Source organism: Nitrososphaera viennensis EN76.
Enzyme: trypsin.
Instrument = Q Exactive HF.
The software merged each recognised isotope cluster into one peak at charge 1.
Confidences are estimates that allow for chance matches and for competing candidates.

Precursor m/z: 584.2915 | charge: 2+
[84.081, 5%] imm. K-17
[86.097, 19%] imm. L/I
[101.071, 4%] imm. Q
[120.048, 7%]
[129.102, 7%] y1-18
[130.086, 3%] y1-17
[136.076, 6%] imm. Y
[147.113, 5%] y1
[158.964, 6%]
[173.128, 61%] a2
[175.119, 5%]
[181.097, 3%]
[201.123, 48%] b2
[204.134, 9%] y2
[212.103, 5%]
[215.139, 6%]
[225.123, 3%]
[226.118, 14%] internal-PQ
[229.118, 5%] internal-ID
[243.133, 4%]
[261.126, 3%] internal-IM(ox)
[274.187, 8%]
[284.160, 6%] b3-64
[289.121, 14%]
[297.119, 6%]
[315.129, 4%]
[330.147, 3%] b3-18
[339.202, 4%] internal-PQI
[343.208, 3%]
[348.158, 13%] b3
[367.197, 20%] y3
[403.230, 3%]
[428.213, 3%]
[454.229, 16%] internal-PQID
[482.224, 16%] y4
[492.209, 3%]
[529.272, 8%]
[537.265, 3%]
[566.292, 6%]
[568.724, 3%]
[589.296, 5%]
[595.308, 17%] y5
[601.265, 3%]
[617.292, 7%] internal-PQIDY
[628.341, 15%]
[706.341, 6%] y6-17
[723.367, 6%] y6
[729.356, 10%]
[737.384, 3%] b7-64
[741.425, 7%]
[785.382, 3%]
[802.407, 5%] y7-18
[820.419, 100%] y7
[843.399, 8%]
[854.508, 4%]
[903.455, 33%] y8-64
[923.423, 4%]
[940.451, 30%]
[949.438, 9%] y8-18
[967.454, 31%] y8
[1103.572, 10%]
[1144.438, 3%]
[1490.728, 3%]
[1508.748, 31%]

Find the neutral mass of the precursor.
Result 1166.568 Da; calc: (m/z − 1.00728) × 2.

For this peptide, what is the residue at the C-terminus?
Lysine (K)

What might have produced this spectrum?
SIM(ox)PQIDYGK
Match confidence: firm
Runners-up: -